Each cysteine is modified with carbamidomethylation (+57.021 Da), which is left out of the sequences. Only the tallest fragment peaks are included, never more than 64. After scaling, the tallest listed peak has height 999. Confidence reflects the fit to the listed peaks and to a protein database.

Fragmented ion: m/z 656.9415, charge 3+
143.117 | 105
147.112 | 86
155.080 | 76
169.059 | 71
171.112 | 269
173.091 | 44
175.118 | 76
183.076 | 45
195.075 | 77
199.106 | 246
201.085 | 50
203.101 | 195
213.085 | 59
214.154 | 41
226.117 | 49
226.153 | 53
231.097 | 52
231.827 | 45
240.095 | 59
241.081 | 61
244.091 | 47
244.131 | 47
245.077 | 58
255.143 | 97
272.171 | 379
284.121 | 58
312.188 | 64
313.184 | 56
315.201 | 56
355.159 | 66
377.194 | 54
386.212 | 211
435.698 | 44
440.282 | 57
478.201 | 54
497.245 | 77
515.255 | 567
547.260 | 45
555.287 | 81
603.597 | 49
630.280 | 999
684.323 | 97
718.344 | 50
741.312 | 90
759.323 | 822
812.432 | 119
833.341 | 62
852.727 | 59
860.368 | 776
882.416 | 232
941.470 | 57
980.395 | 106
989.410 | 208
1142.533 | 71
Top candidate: TPIKS(+79.97)EDEETEDENPR
Conf.: very high, 98%
Modifications: phosphorylation on S5
Calculated monoisotopic mass: 1967.7997 Da
Intensity explained: 76%
Measured neutral mass: 1967.803 Da
Residues the ladder does not order: T1-P2, S5-E8
Peak identities:
171.112,a2+
175.118,y1+
199.106,b2+
203.101,int. ET-CO
213.085,int. ET-H2O
231.097,int. ET
244.091,int. EN
245.077,int. ED
255.143,y2-NH3+
272.171,y2+
312.188,b3+
377.194,b7-H3PO4++
386.212,y3+
440.282,b4+
497.245,y4-H2O+
515.255,y4+
630.280,y5+
741.312,y6-H2O+
759.323,y6+
833.341,b7-H2O+
860.368,y7+
882.416,b8-H3PO4+
980.395,b8+
989.410,y8+

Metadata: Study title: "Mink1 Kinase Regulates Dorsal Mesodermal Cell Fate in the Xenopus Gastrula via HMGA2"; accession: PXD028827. The specimen is from Xenopus tropicalis. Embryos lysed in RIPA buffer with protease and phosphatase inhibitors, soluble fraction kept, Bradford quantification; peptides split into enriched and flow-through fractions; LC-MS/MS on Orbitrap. Instrument | LTQ Orbitrap Elite.